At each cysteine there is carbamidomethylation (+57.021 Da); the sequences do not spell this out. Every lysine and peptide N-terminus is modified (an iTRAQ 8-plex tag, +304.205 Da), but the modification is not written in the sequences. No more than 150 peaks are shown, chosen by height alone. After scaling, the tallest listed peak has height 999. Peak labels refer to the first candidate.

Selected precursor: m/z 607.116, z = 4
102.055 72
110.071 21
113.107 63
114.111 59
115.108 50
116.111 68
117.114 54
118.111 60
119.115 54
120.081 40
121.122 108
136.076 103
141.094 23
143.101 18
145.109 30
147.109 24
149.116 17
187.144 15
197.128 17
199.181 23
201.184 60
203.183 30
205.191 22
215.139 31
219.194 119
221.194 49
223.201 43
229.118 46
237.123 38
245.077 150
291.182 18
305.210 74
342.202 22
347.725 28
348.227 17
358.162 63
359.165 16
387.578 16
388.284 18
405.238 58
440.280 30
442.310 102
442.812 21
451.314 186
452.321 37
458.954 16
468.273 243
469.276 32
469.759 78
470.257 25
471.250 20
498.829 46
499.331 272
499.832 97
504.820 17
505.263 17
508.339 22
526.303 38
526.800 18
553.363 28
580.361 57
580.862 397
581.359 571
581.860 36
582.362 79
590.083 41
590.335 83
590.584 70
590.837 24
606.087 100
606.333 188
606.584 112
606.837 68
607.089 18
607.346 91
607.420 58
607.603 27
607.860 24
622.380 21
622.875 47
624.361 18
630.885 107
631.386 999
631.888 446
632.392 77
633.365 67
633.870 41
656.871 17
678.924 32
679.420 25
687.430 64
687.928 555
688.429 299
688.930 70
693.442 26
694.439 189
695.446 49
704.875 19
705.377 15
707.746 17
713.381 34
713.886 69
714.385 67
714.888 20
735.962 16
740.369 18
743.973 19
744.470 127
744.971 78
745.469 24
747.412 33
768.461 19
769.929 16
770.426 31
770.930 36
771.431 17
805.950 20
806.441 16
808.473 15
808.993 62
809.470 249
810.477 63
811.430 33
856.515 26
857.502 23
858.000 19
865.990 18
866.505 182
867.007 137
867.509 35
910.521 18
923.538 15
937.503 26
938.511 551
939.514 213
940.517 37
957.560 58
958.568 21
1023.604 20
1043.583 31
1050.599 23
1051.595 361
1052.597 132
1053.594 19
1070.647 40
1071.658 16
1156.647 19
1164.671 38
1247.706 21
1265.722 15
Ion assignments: 451.31 is y(1) +K | 442.31 is y(2)++ +K | 499.33 is y(3)++ +N | 580.86 is y(4)++ +Y | 387.58 is y(4)+++ | 631.39 is y(5)++ +T | 687.93 is y(6)++ +I | 458.95 is y(6)+++ | 744.47 is y(7)++ +L | 808.99 is y(8)++ +E | 866.51 is y(9)++ +D | 468.27 is b(1) +Y | 581.36 is b(2) +L | 694.44 is b(3) +I | 809.47 is b(4) +D | 938.51 is b(5) +E | 1051.60 is b(6) +L | 1164.67 is b(7) +I | 1265.72 is b(8) +T | 622.38 is y(5)-H2O++ | 622.88 is y(5)-NH3++ | 678.92 is y(6)-H2O++ | 735.96 is y(7)-NH3++ | 857.50 is y(9)-H2O++ | 1247.71 is b(8)-H2O | 440.28 is a(1) | 553.36 is a(2) | 1023.60 is a(6) | 187.14 is int(IT-CO) | 197.13 is int(IT-H2O) | 215.14 is int(IT) | 229.12 is int(ID) | 245.08 is int(DE) | 342.20 is int(LID) | 102.06 is imm. E | 136.08 is imm. Y | 305.21 is whole tag | 113.11 is reporter | 114.11 is reporter | 115.11 is reporter | 116.11 is reporter | 117.11 is reporter | 118.11 is reporter | 119.12 is reporter | 121.12 is reporter | 442.81 is y(2)++ 13C | 452.32 is y(1) 13C | 469.28 is b(1) 13C | 499.83 is y(3)++ 13C | 582.36 is b(2) 13C | 631.89 is y(5)++ 13C | 632.39 is y(5)++ 13C2 | 679.42 is y(6)-H2O++ 13C | 688.43 is y(6)++ 13C | 688.93 is y(6)++ 13C2 | 695.45 is b(3) 13C | 744.97 is y(7)++ 13C | 745.47 is y(7)++ 13C2 | 810.48 is b(4) 13C | 858.00 is y(9)-H2O++ 13C | 867.01 is y(9)++ 13C | 867.51 is y(9)++ 13C2 | 939.51 is b(5) 13C | 940.52 is b(5) 13C2 | 1052.60 is b(6) 13C | 1053.59 is b(6) 13C2
Suggested sequence: YLIDELITYNKK [99%]
Monoisotopic mass: 2424.4396 Da
Backbone bonds with an ion: 11 of 11
Source protein: Protein translocase subunit SecA (secA, A0T0G5)
Position in protein: 582-593
Protein's organism: Phaeodactylum tricornutum
Observed mass: 2424.435 Da
Stretches of unproven order: none

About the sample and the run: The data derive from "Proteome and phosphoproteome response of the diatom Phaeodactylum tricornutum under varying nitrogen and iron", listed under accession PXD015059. This sample is of Phaeodactylum tricornutum origin. Sample details: material: cells. Cleaved with trypsin. The peptides were measured on LTQ Orbitrap Velos.